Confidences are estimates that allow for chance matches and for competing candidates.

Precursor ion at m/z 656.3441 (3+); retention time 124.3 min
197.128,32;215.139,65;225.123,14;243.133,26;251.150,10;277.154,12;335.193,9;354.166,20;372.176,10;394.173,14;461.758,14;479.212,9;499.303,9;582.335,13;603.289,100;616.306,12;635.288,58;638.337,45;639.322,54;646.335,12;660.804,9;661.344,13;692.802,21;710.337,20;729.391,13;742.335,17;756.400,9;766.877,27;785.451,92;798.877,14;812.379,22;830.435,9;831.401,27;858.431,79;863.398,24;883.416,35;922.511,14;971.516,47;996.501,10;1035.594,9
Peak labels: 858.43 [b7], 971.52 [b8], 883.42 [y8], 812.38 [y7], 729.39 [b6], 616.31 [b5], 996.50 [y9], 335.19 [y3], 830.44 [a7]
Peptide candidates:
- RQTETLELIASENFTSK | fairly confident, 90%
Elemental formula: C84H139N23O31 | Error: +4.9 ppm | Share of listed intensity explained: 22% | Bonds covered: 7 of 16 | Source protein: Serine hydroxymethyltransferase (glyA, Q8KC36) | Precursor neutral mass: 1966.010 Da | Order taken from the database: R1-T5, S11-F14, T15-K17

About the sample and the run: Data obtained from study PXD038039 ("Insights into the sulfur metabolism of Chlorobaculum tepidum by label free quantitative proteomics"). Source species: Chlorobaculum tepidum TLS. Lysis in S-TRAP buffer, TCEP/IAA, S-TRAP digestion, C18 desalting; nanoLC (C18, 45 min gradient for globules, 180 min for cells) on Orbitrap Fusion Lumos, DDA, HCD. Proteins were proteolysed with trypsin. Which fragmentation method? HCD.